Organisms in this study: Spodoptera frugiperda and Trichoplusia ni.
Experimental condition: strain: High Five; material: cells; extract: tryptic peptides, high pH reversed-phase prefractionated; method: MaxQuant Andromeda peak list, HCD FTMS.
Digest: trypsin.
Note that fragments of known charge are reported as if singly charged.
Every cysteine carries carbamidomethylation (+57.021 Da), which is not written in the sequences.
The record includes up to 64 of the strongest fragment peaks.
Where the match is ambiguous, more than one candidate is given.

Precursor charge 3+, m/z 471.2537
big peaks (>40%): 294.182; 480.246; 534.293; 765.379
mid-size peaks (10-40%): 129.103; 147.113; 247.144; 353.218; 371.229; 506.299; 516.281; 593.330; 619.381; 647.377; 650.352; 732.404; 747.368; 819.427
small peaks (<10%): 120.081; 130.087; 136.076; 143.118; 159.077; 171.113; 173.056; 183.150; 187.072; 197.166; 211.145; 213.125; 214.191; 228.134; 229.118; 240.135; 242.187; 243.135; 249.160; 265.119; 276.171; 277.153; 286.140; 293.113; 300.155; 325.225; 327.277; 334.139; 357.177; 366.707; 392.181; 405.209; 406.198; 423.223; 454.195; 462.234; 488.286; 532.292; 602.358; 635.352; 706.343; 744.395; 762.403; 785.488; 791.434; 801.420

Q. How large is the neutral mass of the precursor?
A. 1410.739 Da, obtained as 3 × (m/z − 1.00728).

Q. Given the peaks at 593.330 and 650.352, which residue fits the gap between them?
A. A gap of 57.022 fits glycine (G), residue mass 57.021.

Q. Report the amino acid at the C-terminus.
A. Lysine, K.

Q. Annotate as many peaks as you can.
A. {"imm. F": 120.081, "y1-18": 129.103, "y1-17": 130.087, "imm. Y": 136.076, "int. GL-28": 143.118, "y1": 147.113, "int. GE-28": 159.077, "int. GL": 171.113, "int. N[Deamidated]G": 173.056, "int. GE": 187.072, "a2": 214.191, "int. GLG": 228.134, "int. IN[Deamidated]": 229.118, "b2": 242.187, "int. IE": 243.135, "int. EY-28": 265.119, "y2-18": 276.171, "y2-17": 277.153, "int. IN[Deamidated]G": 286.140, "int. EY": 293.113, "y2": 294.182, "int. LGE": 300.155, "int. GEF": 334.139, "b3-18": 353.218, "int. GLGE": 357.177, "b3": 371.229, "int. YIN[Deamidated]": 392.181, "y3-18": 405.209, "y3-17": 406.198, "y3": 423.223, "y4-18": 462.234, "y4": 480.246, "a4": 506.299, "b4-18": 516.281, "b4": 534.293, "y5": 593.330, "a5": 619.381, "b5": 647.377, "y6": 650.352, "b6-18": 744.395, "y7-18": 747.368, "b6": 762.403, "y7": 765.379, "a7": 791.434, "b7-18": 801.420, "b7": 819.427}

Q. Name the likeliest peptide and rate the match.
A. KIEYIN[Deamidated]GLGEFK, 0.99

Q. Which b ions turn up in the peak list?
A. b2, b3, b4, b5, b6 and b7.

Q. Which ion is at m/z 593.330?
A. You are looking at y5 at m/z 593.330, which corresponds to the last 5 residues (LGEFK), charge 1+.